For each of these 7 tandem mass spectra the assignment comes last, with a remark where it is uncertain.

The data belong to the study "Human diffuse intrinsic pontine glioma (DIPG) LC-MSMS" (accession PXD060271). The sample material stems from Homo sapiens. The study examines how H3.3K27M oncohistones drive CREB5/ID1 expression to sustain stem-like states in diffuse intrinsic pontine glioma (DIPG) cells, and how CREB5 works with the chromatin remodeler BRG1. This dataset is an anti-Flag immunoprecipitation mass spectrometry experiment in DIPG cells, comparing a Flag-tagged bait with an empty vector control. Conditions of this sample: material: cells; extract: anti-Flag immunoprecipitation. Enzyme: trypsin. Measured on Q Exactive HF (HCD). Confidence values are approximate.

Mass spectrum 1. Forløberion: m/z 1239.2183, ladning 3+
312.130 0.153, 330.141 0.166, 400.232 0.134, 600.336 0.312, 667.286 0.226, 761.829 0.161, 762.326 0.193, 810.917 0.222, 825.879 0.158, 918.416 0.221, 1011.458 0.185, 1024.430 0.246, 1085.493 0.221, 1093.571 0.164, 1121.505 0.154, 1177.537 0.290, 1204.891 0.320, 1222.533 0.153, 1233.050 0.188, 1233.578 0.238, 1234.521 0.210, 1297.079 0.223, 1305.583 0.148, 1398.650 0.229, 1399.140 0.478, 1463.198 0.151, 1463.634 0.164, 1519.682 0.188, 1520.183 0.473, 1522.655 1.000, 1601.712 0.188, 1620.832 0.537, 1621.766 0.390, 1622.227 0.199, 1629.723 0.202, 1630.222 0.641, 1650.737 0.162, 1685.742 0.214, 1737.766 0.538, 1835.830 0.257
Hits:
- NQSQGYNQWQQGQFWGQKPWSQH[Carbamidomethyl]YHQGYY (0.35)
Identified fragments: 667.286 y5, 1024.430 y7, 1522.655 y11, 761.829 y11 2+, 1650.737 y12, 825.879 y12 2+, 1835.830 y14, 918.416 y14 2+, 1011.458 y15 2+, 1177.537 y18 2+, 1305.583 y20 2+, 1519.682 y23 2+, 1629.723 y25 2+, 330.141 b3, 1234.521 b10, 1233.050 y19-NH3 2+, 1297.079 y20-NH3 2+, 312.130 b3-H2O, 762.326 y11 2+ M+1, 1520.183 y23 2+ M+1, 1630.222 y25 2+ M+1

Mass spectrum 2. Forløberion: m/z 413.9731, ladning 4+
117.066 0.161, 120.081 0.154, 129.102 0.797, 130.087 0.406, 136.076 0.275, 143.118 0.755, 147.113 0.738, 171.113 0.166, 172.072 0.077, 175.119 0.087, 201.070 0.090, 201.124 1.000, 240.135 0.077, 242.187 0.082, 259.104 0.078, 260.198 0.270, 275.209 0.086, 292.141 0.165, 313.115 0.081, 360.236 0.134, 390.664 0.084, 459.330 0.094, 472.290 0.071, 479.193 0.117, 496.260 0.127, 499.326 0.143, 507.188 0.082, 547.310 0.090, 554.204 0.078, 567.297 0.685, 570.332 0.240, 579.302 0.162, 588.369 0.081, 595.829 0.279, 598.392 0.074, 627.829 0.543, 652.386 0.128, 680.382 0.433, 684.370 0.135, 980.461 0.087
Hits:
- AVDIPH[Carbamidomethyl]M[Oxidation]DIEALKK (0.55)
- AVDIPHM[Oxidation]D[Carbamidomethyl]IEALKK (0.10)
Too few site-determining ions to place the modification firmly.
Identified fragments under the best match: 147.113 y1, 275.209 y2, 459.330 y4, 588.369 y5, 579.302 y9 2+, 627.829 y10 2+, 684.370 y11 2+, 171.113 b2, 129.102 y1-H2O, 130.087 y1-NH3, 595.829 y10-CH4SO 2+, 143.118 a2, 554.204 internal PH[Carbamidomethyl]M[Oxidation]D

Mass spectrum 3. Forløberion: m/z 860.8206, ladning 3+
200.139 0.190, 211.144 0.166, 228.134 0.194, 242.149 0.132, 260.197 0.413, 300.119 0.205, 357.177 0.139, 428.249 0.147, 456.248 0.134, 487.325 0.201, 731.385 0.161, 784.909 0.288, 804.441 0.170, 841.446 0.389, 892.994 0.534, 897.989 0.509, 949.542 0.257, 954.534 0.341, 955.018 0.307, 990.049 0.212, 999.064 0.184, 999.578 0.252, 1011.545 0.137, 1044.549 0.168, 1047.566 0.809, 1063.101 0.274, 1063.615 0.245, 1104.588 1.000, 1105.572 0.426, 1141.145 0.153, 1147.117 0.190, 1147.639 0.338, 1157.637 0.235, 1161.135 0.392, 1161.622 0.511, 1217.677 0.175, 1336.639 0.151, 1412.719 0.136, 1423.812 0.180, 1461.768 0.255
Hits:
- GIEGVQVIPLIPGAGEIIIADNIIK with a potassium ion in place of a proton (+37.956 Da) (unlocalised) (0.40)
Identified fragments: 260.197 y2, 487.325 y4, 1461.768 y14, 731.385 y14 2+, 892.994 y17 2+, 949.542 y18 2+, 999.064 y19 2+, 1063.101 y20 2+, 1141.145 y22 2+, 357.177 b4, 456.248 b5, 1161.622 y10-H2O, 428.249 a5

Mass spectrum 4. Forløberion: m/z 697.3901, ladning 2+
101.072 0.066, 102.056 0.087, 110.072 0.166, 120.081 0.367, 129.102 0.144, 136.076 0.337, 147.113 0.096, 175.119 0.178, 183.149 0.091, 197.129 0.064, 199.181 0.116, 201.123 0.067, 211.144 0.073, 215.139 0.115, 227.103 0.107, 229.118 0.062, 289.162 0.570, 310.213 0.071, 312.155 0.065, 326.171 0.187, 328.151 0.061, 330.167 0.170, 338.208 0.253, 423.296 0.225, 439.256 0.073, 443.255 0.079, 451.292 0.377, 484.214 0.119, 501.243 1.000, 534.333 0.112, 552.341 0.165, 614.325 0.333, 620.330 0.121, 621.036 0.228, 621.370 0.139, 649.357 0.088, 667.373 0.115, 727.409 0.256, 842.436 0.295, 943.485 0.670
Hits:
- [Glu->pyro-Glu]-ELLITDLLPDNR (0.75)
Identified fragments: 175.119 y1, 289.162 y2, 501.243 y4, 614.325 y5, 727.409 y6, 842.436 y7, 943.485 y8, 338.208 b3, 451.292 b4, 552.341 b5, 667.373 b6, 484.214 y4-NH3, 534.333 b5-H2O, 649.357 b6-H2O, 197.129 a2, 310.213 a3, 423.296 a4, 183.149 internal LP-CO, 201.123 internal DL-CO, 211.144 internal LP, 215.139 internal IT, 229.118 internal DL, 312.155 internal ITD-H2O, 326.171 internal LPD, 330.167 internal ITD, 439.256 internal DLLP, 102.056 E immonium

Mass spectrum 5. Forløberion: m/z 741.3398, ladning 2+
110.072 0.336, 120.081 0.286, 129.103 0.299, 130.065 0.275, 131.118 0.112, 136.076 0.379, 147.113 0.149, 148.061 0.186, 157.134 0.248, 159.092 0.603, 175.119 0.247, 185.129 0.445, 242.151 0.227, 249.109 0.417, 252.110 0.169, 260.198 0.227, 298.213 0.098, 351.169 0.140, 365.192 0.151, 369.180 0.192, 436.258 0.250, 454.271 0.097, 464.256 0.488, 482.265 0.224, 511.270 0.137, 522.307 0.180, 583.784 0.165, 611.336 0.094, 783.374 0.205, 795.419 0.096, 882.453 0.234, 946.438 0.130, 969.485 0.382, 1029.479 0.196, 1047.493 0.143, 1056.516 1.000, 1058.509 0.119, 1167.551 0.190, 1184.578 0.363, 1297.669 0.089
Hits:
- HNIVFGDYTWTE (0.99)
Error: +1.9 ppm
Identified fragments: 148.061 y1, 249.109 y2, 252.110 b2, 365.192 b3, 464.256 b4, 611.336 b5, 783.374 b7, 946.438 b8, 1047.493 b9, 1029.479 b9-H2O, 110.072 H immonium, 120.081 F immonium, 136.076 Y immonium, 159.092 W immonium

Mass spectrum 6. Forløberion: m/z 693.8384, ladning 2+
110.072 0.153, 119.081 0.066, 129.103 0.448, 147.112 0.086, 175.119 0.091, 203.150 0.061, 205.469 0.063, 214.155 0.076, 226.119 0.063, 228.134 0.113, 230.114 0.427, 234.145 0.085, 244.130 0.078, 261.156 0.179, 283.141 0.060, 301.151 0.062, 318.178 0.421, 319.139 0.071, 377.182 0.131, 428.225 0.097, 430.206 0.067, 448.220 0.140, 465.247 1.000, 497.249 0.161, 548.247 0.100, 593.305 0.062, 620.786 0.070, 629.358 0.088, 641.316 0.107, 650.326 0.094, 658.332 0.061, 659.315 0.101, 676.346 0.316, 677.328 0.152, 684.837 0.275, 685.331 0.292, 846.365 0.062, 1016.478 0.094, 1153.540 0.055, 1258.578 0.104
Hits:
- KGDE[Methyl]C[Carbamidomethyl]ELLGHSK (0.45)
- KGDEC[Carbamidomethyl]E[Methyl]LLGHSK (0.45)
Too few site-determining ions to place the modification firmly.
Identified fragments under the best match: 147.112 y1, 234.145 y2, 428.225 y4, 1258.578 y11, 301.151 b3, 846.365 b7, 1016.478 b9, 1153.540 b10, 620.786 b11 2+, 129.103 y1-H2O, 283.141 b3-H2O, 684.837 parent-H2O 2+, 685.331 parent-NH3 2+, 110.072 H immonium

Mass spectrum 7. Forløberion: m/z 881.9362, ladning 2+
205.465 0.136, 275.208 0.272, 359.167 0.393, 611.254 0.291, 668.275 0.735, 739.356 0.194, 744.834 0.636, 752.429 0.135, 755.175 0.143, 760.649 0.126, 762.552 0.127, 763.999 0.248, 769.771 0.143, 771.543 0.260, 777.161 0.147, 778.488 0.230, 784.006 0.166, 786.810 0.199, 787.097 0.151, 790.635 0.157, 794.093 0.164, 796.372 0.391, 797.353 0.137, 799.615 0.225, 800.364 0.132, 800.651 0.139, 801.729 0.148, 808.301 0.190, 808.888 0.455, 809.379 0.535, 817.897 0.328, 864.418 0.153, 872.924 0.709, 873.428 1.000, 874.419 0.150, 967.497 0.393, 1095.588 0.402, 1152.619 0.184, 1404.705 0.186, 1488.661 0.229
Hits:
- SRDH[Carbamidomethyl]DKPHQQSDKK (0.25)
- SRDHD[Carbamidomethyl]KPHQQSDKK (0.05)
Too few site-determining ions to place the modification firmly.
Identified fragments under the best match: 275.208 y2, 967.497 y8, 1095.588 y9, 1404.705 y11, 359.167 b3, 668.275 b5, 796.372 b6, 1488.661 b12, 744.834 b12 2+, 808.888 b13 2+, 800.364 b13-NH3 2+, 872.924 parent-H2O 2+, 873.428 parent-NH3 2+